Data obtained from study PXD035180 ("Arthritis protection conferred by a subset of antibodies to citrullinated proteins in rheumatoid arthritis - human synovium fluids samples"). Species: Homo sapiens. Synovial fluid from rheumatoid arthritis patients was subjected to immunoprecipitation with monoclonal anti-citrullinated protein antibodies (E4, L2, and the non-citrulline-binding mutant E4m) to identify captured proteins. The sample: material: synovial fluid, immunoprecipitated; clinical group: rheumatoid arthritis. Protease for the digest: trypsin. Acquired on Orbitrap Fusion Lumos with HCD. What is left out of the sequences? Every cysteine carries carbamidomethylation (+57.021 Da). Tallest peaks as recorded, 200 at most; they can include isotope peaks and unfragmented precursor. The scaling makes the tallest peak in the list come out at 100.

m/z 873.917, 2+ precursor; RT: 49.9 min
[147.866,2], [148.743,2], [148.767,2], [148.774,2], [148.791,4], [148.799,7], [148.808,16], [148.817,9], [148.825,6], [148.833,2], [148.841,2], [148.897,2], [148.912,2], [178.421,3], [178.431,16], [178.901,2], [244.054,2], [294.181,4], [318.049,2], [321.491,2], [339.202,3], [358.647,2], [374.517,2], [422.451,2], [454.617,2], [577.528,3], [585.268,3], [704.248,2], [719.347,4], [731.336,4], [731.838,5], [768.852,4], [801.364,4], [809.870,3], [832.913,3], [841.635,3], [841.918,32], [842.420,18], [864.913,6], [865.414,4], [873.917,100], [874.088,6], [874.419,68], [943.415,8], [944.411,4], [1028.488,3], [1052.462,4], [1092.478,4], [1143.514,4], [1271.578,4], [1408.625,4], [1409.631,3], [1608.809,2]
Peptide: PIQHQDWM[Oxidation]SGKEFK
Confidence in the match: 75%
Runners-up: PIQHQDW[Oxidation]MSGKEFK - 20%
The fragments leave the site open.
Peak assignments under the best match: 294.181 [y2] | 339.202 [b3] | 719.347 [b6] | 768.852 [y12++] | 841.918 [precursor-CH4SO++] | 842.420 [precursor-CH4SO++ M+1] | 864.913 [precursor-H2O++] | 865.414 [precursor-H2O++ M+1] | 873.917 [precursor++] | 874.419 [precursor++ M+1] | 1028.488 [y8] | 1052.462 [b8] | 1143.514 [y9] | 1271.578 [y10] | 1408.625 [y11] | 1409.631 [y11 M+1]